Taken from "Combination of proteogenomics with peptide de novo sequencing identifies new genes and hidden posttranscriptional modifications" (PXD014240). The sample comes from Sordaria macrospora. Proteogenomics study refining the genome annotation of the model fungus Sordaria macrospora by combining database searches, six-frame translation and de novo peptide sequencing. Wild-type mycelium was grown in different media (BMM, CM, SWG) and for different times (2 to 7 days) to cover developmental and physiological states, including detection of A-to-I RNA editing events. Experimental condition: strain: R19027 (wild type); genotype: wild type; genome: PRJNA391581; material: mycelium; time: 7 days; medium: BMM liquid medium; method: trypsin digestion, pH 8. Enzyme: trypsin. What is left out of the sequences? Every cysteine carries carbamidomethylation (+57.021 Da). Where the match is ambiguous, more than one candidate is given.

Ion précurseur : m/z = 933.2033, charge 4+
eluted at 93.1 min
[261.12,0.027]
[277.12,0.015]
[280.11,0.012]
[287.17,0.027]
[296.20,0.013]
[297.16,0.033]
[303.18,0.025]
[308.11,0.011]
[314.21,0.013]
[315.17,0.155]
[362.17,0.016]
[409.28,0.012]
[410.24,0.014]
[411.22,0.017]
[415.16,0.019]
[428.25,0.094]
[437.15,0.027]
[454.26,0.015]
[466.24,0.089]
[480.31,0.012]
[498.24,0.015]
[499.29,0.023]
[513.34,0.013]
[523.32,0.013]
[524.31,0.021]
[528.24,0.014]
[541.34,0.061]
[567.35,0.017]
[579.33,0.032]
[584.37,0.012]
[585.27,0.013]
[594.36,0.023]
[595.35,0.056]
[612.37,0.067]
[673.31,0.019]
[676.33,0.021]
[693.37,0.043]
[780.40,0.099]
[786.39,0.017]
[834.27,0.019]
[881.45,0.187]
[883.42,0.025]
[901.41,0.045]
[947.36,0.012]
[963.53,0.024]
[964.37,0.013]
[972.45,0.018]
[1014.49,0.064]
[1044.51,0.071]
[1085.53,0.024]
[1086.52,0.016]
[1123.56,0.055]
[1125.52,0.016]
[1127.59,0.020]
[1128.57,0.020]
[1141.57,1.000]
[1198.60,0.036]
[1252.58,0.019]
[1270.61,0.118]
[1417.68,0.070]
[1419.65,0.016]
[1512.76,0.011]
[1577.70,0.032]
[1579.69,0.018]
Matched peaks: y2 = 303.18, y3 = 466.24, y4 = 579.33, y5 = 693.37, y6 = 780.40, y7 = 881.45, y8 = 1044.51, y9 = 1141.57, y10 = 1270.61, y11 = 1417.68, y12 = 1577.70, b3 = 315.17, b4 = 428.25, b5 = 541.34, b6 = 612.37, b15 = 1512.76, y9-H2O = 1123.56, b3-H2O = 297.16, b4-H2O = 410.24, b4-NH3 = 411.22, b5-H2O = 523.32, b5-NH3 = 524.31, b6-H2O = 594.36, b6-NH3 = 595.35, a3 = 287.17, a6 = 584.37, internal FE = 277.12, internal CF-CO = 280.11, internal SLL-H2O = 296.20, internal CF = 308.11, internal SLL = 314.21, internal PYT = 362.17, internal GNNE = 415.16, internal ECF = 437.15, internal PMPTA = 498.24, internal PYTSNI = 676.33
Best candidate: NSLLLAPMPTASTSQILGNNECFEPYTSNIYQR
Reliability: 99%
Modified residues: only the fixed ones | Formula: C162H253N43O54S2 | Theoretical neutral mass: 3728.7814 Da | Bond coverage: 16 of 32 | Species: Sordaria macrospora | Order not fixed by the main ion series: N1-L3, P7-Q15, I16-E21, Q32-R33